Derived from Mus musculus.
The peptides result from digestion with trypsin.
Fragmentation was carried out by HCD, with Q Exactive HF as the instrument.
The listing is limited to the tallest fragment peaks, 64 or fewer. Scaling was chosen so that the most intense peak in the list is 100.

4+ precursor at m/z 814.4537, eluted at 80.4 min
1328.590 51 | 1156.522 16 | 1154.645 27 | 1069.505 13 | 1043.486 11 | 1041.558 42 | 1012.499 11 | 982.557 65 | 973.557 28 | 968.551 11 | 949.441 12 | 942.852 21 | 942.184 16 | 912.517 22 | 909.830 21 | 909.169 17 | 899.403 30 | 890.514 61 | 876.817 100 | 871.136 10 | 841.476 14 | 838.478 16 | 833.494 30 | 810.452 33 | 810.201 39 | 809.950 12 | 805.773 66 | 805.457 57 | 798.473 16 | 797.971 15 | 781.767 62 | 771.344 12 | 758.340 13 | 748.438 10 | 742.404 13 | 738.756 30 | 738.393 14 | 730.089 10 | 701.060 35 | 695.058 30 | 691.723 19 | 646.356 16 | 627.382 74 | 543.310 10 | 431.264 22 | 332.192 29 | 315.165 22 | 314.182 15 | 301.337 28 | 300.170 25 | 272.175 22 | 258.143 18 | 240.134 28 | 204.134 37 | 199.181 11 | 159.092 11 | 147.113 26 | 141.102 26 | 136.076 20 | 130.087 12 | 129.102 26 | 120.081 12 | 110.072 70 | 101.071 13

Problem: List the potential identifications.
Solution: INRVTNRNITLSLVANPSHLEAVDPVVQGK 99%

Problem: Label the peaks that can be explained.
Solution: imm(Q) = 101.071 | imm(H) = 110.072 | y1-H2O = 129.102 | y1-NH3 = 130.087 | y1 = 147.113 | y2 = 204.134 | y3-H2O = 314.182 | y3-NH3 = 315.165 | y3 = 332.192 | y4 = 431.264 | y6 = 627.382 | y12++ = 646.356 | y20+++ = 691.723 | b19+++ = 701.060 | y14++ = 738.393 | b20+++ = 738.756 | y7 = 742.404 | b13++ = 748.438 | b21+++ = 781.767 | b14++ = 797.971 | b14++ iso1 = 798.473 | b22+++ = 805.457 | precursor-H2O++++ = 809.950 | precursor-NH3++++ = 810.201 | precursor-NH3++++ iso1 = 810.452 | b15++ = 833.494 | b23+++ = 838.478 | y8 = 841.476 | b24+++ = 876.817 | b16++ = 890.514 | b25+++ = 909.169 | y9 = 912.517 | b26+++ = 942.184 | b8 = 968.551 | b18-H2O++ = 973.557 | b18++ = 982.557 | y10 = 1041.558 | y11 = 1154.645

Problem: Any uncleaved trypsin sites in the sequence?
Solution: 2, located after R3 and R7.

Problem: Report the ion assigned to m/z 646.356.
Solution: m/z 646.356: y12++, the last 12 residues (HLEAVDPVVQGK), charge 2+.

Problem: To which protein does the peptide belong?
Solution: 2-oxoglutarate dehydrogenase-like, mitochondrial (Ogdhl, E9Q7L0), residues 364 to 393.

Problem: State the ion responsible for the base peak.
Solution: The identity of the m/z 876.817 peak is b24+++: the first 24 residues (INRVTNRNITLSLVANPSHLEAVD), charge 3+.